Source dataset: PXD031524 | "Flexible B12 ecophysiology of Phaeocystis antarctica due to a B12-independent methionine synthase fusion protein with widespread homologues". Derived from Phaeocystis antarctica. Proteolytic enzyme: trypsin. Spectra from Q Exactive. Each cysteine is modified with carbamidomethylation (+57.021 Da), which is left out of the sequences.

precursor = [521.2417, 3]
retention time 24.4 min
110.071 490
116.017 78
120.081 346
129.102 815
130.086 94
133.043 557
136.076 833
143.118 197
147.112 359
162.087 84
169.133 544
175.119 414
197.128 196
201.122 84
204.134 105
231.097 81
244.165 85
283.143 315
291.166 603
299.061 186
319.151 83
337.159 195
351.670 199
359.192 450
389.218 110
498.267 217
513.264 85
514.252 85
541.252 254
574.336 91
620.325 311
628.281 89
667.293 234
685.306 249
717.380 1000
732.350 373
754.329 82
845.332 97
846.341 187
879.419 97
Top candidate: AQHGFSGCPVTESGK
Reliability: 99%
Modified residues: only the fixed ones; Chemical formula: C65H100N20O23S; Monoisotopic mass: 1560.6991 Da; Precursor error: +2.7 ppm; Share of listed intensity explained: 67%; Bond coverage: 9 of 14; From protein: Inosine-5'-monophosphate dehydrogenase (PANT1444_LOCUS21979, A0A7S0I6D9); Position in protein: 144-158; Organism: Phaeocystis antarctica; Order not shown by the fragments: A1-H3, G4-F5, V10-E12
Ion assignments:
147.112 → y1
204.134 → y2
291.166 → y3
620.325 → y6
717.380 → y7
359.192 → y7++
337.159 → b3
541.252 → b5
628.281 → b6
685.306 → b7
845.332 → b8
129.102 → y1-H2O
130.086 → y1-NH3
319.151 → b3-H2O
667.293 → b7-H2O
169.133 → internal PV-CO
197.128 → internal PV
201.122 → internal VT
231.097 → internal TE
514.252 → internal PVTES
110.071 → imm. H
120.081 → imm. F
133.043 → imm. C(cam)